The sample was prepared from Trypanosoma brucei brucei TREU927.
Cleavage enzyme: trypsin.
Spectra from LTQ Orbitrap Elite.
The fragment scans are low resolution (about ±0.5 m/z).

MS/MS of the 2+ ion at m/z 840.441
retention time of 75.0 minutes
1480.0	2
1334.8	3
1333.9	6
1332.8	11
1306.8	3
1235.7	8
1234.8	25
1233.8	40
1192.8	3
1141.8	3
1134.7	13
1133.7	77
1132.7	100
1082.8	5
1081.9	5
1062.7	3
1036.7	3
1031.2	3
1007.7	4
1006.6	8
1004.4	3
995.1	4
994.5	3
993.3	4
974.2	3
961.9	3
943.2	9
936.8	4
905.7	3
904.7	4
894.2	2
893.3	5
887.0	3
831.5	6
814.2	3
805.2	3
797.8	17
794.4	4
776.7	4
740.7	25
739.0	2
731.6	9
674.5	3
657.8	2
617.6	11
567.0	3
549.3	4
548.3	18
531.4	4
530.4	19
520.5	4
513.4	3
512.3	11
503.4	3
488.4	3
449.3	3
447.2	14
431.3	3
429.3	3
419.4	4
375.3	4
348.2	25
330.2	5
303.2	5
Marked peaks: y9 1132.7, y9 M+1 1133.7, y10 1233.8, b3 348.2, y10 M+1 1234.8, y12 2+ 740.7, b5-H2O 530.4, b5 548.3, b4 447.2, y10 2+ 617.6, y11 1332.8, y12-H2O 2+ 731.6, b9 1006.6, y11 M+1 1333.9, precursor-H2O 2+ 831.5, a4 419.4, a5 520.5, b5 M+1 549.3, b9 M+1 1007.7, y3 375.3, b4-H2O 429.3, y9 2+ 567.0, y5 674.5, y4 488.4, y12 1480.0
Best match: SLFVTPMETWLEVK [almost certain]
Calculated monoisotopic mass: 1678.8640 Da
Share of listed intensity explained: 71%
Bond coverage: 7 of 13
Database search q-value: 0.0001
Protein match: Uncharacterized protein (Tb11.47.0024, Q387C7)
Order not shown by the fragments: S1-L2, P6-T9, E12-K14